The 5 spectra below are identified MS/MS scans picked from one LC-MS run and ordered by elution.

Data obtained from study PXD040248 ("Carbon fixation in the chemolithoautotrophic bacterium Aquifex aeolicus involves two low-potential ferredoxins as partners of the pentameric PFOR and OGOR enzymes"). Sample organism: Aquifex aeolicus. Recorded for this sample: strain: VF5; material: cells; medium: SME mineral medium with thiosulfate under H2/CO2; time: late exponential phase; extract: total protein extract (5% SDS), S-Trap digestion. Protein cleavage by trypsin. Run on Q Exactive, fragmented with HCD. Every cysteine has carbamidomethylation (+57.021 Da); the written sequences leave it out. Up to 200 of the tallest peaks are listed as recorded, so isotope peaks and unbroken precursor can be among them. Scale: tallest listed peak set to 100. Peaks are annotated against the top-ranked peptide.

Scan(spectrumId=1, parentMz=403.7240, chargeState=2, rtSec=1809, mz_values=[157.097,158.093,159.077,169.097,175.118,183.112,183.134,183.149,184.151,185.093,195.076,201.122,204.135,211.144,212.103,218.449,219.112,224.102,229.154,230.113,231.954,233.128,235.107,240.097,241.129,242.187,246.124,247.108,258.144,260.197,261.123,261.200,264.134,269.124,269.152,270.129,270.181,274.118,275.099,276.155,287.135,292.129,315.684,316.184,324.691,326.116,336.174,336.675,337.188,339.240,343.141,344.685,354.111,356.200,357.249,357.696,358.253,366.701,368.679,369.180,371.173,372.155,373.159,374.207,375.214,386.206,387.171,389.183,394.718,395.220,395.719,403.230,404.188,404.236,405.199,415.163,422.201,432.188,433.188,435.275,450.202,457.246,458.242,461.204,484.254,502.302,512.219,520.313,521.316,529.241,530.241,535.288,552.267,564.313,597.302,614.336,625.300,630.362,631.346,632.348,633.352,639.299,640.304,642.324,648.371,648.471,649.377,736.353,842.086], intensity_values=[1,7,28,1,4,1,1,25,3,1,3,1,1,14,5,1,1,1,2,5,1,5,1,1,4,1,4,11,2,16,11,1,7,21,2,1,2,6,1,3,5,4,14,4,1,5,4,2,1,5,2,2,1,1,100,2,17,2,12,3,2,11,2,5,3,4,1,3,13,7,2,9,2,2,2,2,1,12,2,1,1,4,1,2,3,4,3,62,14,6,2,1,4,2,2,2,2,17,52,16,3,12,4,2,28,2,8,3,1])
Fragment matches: 260.197 (y2), 357.249 (y3), 520.313 (y4), 648.371 (y5), 324.691 (y5++), 159.077 (b2), 287.135 (b3), 450.202 (b4), 242.187 (y2-H2O), 339.240 (y3-H2O), 502.302 (y4-H2O), 631.346 (y5-NH3), 366.701 (y6-NH3++), 269.124 (b3-H2O), 432.188 (b4-H2O), 529.241 (b5-H2O), 642.324 (b6-H2O), 422.201 (a4), 394.718 (prec-H2O++), 183.149 (internal-PI-CO), 211.144 (internal-PI), 212.103 (internal-TQ-H2O), 230.113 (internal-TQ), 233.128 (internal-YP-CO), 261.123 (internal-YP), 264.134 (internal-QY-CO), 292.129 (internal-QY), 374.207 (internal-YPI), 389.183 (internal-QYP), 184.151 (internal-PI-CO iso1), 261.200 (y2 iso1), 270.129 (b3-H2O iso1), 358.253 (y3 iso1), 395.220 (prec-H2O++ iso1), 395.719 (prec-H2O++ iso2), 433.188 (b4-H2O iso1), 521.316 (y4 iso1), 530.241 (b5-H2O iso1), 632.348 (y5-NH3 iso1), 633.352 (y5-NH3 iso2), 649.377 (y5 iso1)
Candidate: GTQYPIK [98%]
Bonds covered: 4 of 6 | Protein match: Small ribosomal subunit protein uS8 (rpsH, O67566) | Residues: 89-95 | Protein's organism: Aquifex aeolicus | Residues the ladder does not order: G1-T2, I6-K7

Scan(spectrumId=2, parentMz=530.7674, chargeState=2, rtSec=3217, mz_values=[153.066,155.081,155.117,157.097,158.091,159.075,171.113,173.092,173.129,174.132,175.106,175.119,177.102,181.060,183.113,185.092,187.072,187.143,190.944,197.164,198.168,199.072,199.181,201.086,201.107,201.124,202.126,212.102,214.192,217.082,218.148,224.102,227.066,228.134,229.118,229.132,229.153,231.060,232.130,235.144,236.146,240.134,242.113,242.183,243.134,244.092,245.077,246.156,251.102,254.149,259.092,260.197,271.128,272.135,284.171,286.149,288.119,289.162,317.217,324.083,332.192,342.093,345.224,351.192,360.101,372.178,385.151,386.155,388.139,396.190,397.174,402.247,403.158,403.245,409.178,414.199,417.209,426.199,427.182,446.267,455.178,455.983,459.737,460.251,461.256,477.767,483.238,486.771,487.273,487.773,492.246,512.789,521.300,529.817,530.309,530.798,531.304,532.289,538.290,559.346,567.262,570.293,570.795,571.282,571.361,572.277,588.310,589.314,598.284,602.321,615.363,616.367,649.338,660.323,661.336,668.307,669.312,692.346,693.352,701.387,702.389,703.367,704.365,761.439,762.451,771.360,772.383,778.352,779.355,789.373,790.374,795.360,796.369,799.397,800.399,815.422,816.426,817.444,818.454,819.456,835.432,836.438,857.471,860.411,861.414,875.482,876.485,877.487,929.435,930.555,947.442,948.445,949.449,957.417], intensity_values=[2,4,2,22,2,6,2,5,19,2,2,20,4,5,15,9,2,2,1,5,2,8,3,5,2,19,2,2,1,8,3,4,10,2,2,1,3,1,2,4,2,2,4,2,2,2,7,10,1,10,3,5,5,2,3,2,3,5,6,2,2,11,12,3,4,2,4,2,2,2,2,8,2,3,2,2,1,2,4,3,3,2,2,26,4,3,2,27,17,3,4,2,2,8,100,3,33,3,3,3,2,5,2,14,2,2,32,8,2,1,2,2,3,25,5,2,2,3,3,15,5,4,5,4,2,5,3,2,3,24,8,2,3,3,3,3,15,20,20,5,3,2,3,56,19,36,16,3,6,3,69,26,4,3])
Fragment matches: 175.119 (y1), 289.162 (y2), 402.247 (y3), 789.373 (y6), 860.411 (y7), 947.442 (y8), 201.124 (b2), 158.091 (y1-NH3), 272.135 (y2-NH3), 771.360 (y6-H2O), 929.435 (y8-H2O), 183.113 (b2-H2O), 254.149 (b3-H2O), 173.129 (a2), 288.119 (internal-SAE), 372.178 (internal-EEL), 388.139 (internal-EEE), 174.132 (a2 iso1), 202.126 (b2 iso1), 790.374 (y6 iso1), 861.414 (y7 iso1), 948.445 (y8 iso1), 949.449 (y8 iso2)
Candidate: ISAEEELNR [99%]
Bonds covered: 6 of 8 | Protein match: Dihydropteroate synthase (folP, O67448) | Residues: 180-188 | Protein's organism: Aquifex aeolicus | Residues the ladder does not order: none

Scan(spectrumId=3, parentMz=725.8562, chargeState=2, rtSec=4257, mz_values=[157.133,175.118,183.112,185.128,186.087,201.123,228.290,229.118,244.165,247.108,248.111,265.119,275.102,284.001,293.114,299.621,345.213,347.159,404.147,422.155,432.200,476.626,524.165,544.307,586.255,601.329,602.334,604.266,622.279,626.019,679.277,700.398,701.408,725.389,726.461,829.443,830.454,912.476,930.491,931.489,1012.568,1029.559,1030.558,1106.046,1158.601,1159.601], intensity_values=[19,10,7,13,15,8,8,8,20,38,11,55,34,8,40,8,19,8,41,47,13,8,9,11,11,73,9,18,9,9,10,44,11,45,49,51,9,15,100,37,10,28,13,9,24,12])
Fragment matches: 244.165 (y2), 345.213 (y3), 544.307 (y5), 601.329 (y6), 700.398 (y7), 829.443 (y8), 930.491 (y9), 1029.559 (y10), 1158.601 (y11), 293.114 (b2), 422.155 (b3), 622.279 (b5), 912.476 (y9-H2O), 275.102 (b2-H2O), 404.147 (b3-H2O), 604.266 (b5-H2O), 265.119 (a2), 183.112 (internal-VT-H2O), 201.123 (internal-VT), 229.118 (internal-EV), 602.334 (y6 iso1), 931.489 (y9 iso1), 1030.558 (y10 iso1), 1159.601 (y11 iso1)
Candidate: EYEVTEVGAQTPK [99%]
Bonds covered: 9 of 12 | Protein match: Elongation factor 4 (lepA, O67618) | Residues: 233-245 | Protein's organism: Aquifex aeolicus | Residues the ladder does not order: E1-Y2, A9-Q10, P12-K13

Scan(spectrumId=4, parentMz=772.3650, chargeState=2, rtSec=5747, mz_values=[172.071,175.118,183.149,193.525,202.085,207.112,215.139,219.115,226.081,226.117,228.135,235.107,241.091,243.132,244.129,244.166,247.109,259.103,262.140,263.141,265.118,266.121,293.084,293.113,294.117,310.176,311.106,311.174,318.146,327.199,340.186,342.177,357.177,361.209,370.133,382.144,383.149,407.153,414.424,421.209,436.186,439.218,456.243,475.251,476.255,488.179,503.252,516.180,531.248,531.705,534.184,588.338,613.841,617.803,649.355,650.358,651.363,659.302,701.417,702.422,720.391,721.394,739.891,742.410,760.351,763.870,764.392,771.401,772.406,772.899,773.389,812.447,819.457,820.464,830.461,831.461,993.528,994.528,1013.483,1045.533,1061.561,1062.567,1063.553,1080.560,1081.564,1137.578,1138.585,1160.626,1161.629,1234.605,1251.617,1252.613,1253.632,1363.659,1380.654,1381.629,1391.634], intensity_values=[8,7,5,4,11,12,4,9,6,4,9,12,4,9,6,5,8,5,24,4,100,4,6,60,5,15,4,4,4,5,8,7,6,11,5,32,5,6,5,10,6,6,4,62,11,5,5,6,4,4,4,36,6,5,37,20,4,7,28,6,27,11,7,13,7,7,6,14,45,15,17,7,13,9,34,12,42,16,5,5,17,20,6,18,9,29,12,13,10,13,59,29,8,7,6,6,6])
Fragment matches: 262.140 (y2), 361.209 (y3), 475.251 (y4), 588.338 (y5), 701.417 (y6), 830.461 (y7), 993.528 (y8), 1080.560 (y9), 1137.578 (y10), 1251.617 (y11), 1380.654 (y12), 293.113 (b2), 407.153 (b3), 244.129 (y2-H2O), 812.447 (y7-H2O), 1234.605 (y11-NH3), 617.803 (y11-NH3++), 534.184 (b5-NH3), 265.118 (a2), 172.071 (internal-NG), 215.139 (internal-EL-CO), 228.135 (internal-IN), 241.091 (internal-NGS-H2O), 243.132 (internal-EL), 259.103 (internal-NGS), 263.141 (y2 iso1), 266.121 (a2 iso1), 294.117 (b2 iso1), 476.255 (y4 iso1), 702.422 (y6 iso1), 831.461 (y7 iso1), 994.528 (y8 iso1), 1081.564 (y9 iso1), 1138.585 (y10 iso1), 1252.613 (y11 iso1)
Candidate: YENGSYELINVDK [99%]
Bonds covered: 11 of 12 | Protein match: Uncharacterized lipoprotein aq_1262 (aq_1262, O67301) | Residues: 157-169 | Protein's organism: Aquifex aeolicus | Residues the ladder does not order: D12-K13

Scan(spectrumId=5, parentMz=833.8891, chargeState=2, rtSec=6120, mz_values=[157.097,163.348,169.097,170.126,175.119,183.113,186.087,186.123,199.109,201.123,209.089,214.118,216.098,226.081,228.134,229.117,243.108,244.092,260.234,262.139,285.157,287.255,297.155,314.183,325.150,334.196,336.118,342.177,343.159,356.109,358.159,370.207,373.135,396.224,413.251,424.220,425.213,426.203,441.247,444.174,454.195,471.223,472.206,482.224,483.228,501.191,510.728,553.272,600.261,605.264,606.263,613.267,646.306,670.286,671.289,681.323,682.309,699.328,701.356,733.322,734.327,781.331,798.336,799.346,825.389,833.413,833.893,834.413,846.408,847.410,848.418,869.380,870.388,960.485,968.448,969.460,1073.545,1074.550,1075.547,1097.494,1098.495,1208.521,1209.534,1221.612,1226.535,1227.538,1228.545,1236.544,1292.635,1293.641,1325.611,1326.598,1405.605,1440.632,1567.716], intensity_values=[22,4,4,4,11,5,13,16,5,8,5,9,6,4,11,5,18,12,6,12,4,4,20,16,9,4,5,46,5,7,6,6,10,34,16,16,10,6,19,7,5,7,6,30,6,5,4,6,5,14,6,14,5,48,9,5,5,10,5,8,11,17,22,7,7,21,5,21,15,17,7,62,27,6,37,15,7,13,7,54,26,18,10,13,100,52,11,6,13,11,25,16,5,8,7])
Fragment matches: 262.139 (y2), 482.224 (y4), 613.267 (y5), 670.286 (y6), 869.380 (y8), 968.448 (y9), 1097.494 (y10), 1226.535 (y11), 1325.611 (y12), 1567.716 (y15), 157.097 (b2), 228.134 (b3), 342.177 (b4), 441.247 (b5), 699.328 (b7), 1208.521 (y11-H2O), 605.264 (y11-NH3++), 325.150 (b4-NH3), 424.220 (b5-NH3), 681.323 (b7-H2O), 682.309 (b7-NH3), 314.183 (a4), 413.251 (a5), 833.893 (prec++), 186.087 (internal-AN), 186.123 (internal-NV-CO), 201.123 (internal-VE-CO), 214.118 (internal-NV), 229.117 (internal-VE), 243.108 (internal-GAN), 285.157 (internal-ANV), 336.118 (internal-GYD), 343.159 (internal-NVE), 358.159 (internal-VEE), 472.206 (internal-NVEE), 483.228 (y4 iso1), 671.289 (y6 iso1), 870.388 (y8 iso1), 969.460 (y9 iso1), 1098.495 (y10 iso1), 1209.534 (y11-H2O iso1), 1227.538 (y11 iso1), 1228.545 (y11 iso2)
Candidate: VGANVEEVAQGMGYDK [99%]
Bonds covered: 12 of 15 | Protein match: UDP-glucose 6-dehydrogenase (nsd, O66443) | Residues: 232-247 | Protein's organism: Aquifex aeolicus | Residues the ladder does not order: A9-Q10, G13-Y14, D15-K16
Likely co-fragmented peptide: NEEAFNLLQSDNNR/2 at m/z 832.38, with 175.119 (y1), 244.092 (b2), 373.135 (b3), 444.174 (b4), 733.322 (y6), 846.408 (y7)